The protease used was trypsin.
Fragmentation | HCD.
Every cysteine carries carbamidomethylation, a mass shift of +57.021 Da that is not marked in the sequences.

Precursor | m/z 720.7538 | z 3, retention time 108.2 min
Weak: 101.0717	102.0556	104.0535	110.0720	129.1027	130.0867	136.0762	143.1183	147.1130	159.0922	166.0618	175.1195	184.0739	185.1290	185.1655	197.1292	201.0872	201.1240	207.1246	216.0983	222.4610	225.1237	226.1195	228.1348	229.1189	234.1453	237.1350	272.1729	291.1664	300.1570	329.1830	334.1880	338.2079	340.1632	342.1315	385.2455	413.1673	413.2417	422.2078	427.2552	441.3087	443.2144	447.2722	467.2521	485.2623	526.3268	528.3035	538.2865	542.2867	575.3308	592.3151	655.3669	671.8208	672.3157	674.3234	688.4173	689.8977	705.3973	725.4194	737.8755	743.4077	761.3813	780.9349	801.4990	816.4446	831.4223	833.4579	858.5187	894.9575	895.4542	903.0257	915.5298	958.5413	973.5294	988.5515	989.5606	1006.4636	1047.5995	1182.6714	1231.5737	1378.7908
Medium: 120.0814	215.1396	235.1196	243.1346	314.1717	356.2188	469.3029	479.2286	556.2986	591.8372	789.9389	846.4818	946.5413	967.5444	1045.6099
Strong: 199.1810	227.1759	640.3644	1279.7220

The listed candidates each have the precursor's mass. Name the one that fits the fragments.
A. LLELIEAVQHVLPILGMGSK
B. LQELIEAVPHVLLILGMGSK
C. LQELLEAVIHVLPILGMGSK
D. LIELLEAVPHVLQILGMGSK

Choose D, LIELLEAVPHVLQILGMGSK. The number of matched b and y ions is 20 for A, 7 for B, 8 for C and 24 for D.

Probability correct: 99%
Peak labels:
101.0717,immonium Q
102.0556,immonium E
104.0535,immonium M
110.0720,immonium H
129.1027,y1-H2O
130.0867,y1-NH3
147.1130,y1
197.1292,internal VP
199.1810,a2
201.0872,internal EA
207.1246,internal PH-CO
215.1396,internal IE-CO
225.1237,internal IE-H2O
227.1759,b2
234.1453,y2
235.1196,internal PH
237.1350,internal HV
243.1346,internal IE
291.1664,y3
300.1570,internal EAV
314.1717,internal LEA
334.1880,internal VPH
338.2079,b3-H2O
356.2188,b3
413.2417,internal LEAV
422.2078,y4
427.2552,internal LLEA
441.3087,a4
447.2722,internal PHVL
469.3029,b4
479.2286,y5
485.2623,internal ELLE
575.3308,internal PHVLQ
591.8372,y11++
592.3151,y6
640.3644,y12++
688.4173,internal PHVLQI
689.8977,y13++
705.3973,y7
725.4194,y14++
780.9349,y15-H2O++
789.9389,y15++
833.4579,y8
846.4818,y16++
903.0257,y17++
946.5413,y9
958.5413,y18-H2O++
967.5444,y18++
1045.6099,y10
1182.6714,y11
1279.7220,y12
1378.7908,y13